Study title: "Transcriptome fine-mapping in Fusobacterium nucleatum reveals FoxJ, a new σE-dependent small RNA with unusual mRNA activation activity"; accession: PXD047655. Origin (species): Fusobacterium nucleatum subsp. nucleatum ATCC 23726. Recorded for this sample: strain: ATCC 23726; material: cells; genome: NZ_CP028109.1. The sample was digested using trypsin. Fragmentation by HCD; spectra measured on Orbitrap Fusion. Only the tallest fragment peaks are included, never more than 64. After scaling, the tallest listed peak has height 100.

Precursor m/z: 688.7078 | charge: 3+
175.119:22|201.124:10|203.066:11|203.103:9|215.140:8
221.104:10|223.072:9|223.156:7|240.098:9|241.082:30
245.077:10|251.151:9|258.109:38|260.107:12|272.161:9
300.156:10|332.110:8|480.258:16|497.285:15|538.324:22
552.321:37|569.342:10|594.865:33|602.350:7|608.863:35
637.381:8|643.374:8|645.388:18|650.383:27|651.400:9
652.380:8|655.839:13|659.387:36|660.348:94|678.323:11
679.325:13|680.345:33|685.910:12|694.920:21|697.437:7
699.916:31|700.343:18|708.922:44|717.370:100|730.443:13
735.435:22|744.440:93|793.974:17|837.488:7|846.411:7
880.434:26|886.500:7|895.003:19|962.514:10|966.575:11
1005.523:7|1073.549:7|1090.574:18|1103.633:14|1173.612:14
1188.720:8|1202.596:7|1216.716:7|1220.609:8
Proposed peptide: ADIIRKPTAHITVAVSDEQ
Probability: 99%
Other contenders: n/a
PTMs: none | Molecular formula: C89H150N26O30 | Calculated mass: 2063.1011 Da | Precursor error: +0.2 ppm | Cleavages seen: 12 of 18 | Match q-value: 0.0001 | Protein's organism: Fusobacterium nucleatum | Observed mass: 2063.102 Da | Order not shown by the fragments: A1-I3, I4-R5, P7-A9, E18-Q19
Matched peaks:
y2-18 258.109
a3 272.161
b3 300.156
int. SDE 332.110
b10^2 552.321
b5 569.342
b11^2 608.863
b12-18^2 650.383
b12^2 659.387
b6 697.437
b13-18^2 699.916
b13^2 708.922
b14-18^2 735.435
b14^2 744.440
b15^2 793.974
b16^2 837.488
b17^2 895.003
b9 966.575
b10 1103.633
a11 1188.720
b11 1216.716